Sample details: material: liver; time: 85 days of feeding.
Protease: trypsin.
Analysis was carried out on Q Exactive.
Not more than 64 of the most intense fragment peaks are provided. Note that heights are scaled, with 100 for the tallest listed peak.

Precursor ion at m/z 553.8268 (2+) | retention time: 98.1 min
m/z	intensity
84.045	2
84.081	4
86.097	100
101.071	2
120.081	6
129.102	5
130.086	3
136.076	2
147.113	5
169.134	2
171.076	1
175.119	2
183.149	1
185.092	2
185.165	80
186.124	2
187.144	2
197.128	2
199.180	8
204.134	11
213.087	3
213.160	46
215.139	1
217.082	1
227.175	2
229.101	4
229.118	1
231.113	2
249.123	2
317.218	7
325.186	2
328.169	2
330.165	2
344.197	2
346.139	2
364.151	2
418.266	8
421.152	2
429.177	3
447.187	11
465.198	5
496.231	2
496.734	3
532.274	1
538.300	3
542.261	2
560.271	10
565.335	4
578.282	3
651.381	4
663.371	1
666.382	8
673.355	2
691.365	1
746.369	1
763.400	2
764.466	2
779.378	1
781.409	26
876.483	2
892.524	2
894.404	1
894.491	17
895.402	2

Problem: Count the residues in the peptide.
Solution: 10 residues in total.

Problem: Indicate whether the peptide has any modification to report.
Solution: Yes, it carries deamidation on N4.

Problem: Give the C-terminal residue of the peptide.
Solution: Lysine, symbol K.

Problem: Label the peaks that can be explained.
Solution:
147.113 → y1 +K
204.134 → y2 +G
317.218 → y3 +I
418.266 → y4 +T
565.335 → y5 +F
666.382 → y6 +T
781.409 → y7 +N(+0.98)
894.491 → y8 +I
213.160 → b2 +VL
129.102 → y1-H2O
130.086 → y1-NH3
186.124 → y2-H2O
763.400 → y7-H2O
876.483 → y8-H2O
185.165 → a2
187.144 → int. TI-CO
197.128 → int. TI-H2O
199.180 → int. LI-CO
215.139 → int. TI
217.082 → int. N(+0.98)T
227.175 → int. LI
229.118 → int. IN(+0.98)
231.113 → int. TF-H2O
249.123 → int. TF
330.165 → int. IN(+0.98)T
346.139 → int. N(+0.98)TF-H2O
364.151 → int. N(+0.98)TF
465.198 → int. N(+0.98)TFT
84.081 → imm K-NH3
86.097 → imm L/I
120.081 → imm F

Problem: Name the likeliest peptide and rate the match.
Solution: VLIN(+0.98)TFTIGK
Confidence: 0.99